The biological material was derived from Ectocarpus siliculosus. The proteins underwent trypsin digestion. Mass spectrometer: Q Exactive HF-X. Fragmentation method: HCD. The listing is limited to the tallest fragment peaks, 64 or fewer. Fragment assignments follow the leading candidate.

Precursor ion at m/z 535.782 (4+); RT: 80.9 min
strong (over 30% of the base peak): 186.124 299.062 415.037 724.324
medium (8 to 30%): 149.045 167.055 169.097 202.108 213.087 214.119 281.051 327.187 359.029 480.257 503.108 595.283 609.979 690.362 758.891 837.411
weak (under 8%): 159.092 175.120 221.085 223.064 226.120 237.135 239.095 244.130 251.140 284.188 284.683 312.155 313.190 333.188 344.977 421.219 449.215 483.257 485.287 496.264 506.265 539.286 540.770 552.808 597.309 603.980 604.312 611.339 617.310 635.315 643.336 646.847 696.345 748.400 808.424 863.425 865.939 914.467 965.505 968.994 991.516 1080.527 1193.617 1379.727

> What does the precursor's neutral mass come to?
Using (m/z − 1.00728) × 4, the mass is 2139.099 Da.

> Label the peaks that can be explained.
[(175.120, "y1"), (333.188, "y3"), (480.257, "y4"), (595.283, "y5"), (724.324, "y6"), (837.411, "y7"), (965.505, "y8"), (483.257, "y8++"), (1080.527, "y9"), (540.770, "y9++"), (1193.617, "y10"), (597.309, "y10++"), (646.847, "y11++"), (1379.727, "y12"), (690.362, "y12++"), (758.891, "y13++"), (506.265, "y13+++"), (808.424, "y14++"), (539.286, "y14+++"), (865.939, "y15++"), (914.467, "y16++"), (609.979, "y16+++"), (214.119, "b2"), (313.190, "b3"), (186.124, "a2"), (213.087, "internal PD"), (237.135, "internal VH"), (244.130, "internal DK"), (312.155, "internal VPD"), (449.215, "internal PDVH"), (635.315, "internal PDVHSV")]

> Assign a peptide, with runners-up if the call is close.
NVVPDVHSVLDKIEDFSAR [very high]

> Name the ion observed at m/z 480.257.
Identity of m/z 480.257: y4 - the last 4 residues (FSAR), charge 1+.

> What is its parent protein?
Glucose-6-phosphate isomerase (Esi_0060_0128, D8LQV8), residues 110 to 128.